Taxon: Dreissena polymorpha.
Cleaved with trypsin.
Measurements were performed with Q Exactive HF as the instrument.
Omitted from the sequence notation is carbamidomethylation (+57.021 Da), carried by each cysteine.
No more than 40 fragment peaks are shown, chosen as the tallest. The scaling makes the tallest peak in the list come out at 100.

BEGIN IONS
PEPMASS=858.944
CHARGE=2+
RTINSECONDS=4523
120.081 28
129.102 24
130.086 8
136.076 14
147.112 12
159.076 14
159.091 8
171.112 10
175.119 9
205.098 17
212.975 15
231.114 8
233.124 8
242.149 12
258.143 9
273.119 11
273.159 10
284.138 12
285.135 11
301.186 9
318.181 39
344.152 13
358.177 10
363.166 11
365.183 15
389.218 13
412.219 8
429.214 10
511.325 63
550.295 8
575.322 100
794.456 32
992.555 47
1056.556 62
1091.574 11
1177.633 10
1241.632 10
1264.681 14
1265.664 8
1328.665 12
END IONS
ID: FGIASGQPTPWPLM[+15.9949]AK
Est. probability: 99%
Mods: oxidation on M14
Theoretical neutral mass: 1715.8705 Da
Bonds covered: 8 of 15
Neutral mass: 1715.873 Da
Stretches of unproven order: F1-G2, G6-Q7, P8-W11, P12-L13, M14-A15
Ion assignments: y1 +K (147.112); y3 +M[+15.9949]A (365.183); y5 +PL (575.322); y9 (1056.556); y11 +GQ (1241.632); y12 +S (1328.665); b2 +FG (205.098); b3 +I (318.181); b4 +A (389.218); y1-H2O (129.102); y1-NH3 (130.086); y3-CH4SO (301.186); y5-CH4SO (511.325); y7-CH4SO (794.456); y9-CH4SO (992.555); y11-CH4SO (1177.633); internal AS (159.076); internal GI (171.112); internal GIA (242.149); internal SGQ (273.119); internal PW (284.138); internal PLM[+15.9949] (358.177); internal PLM[+15.9949]A (429.214); immonium F (120.081); immonium W (159.091)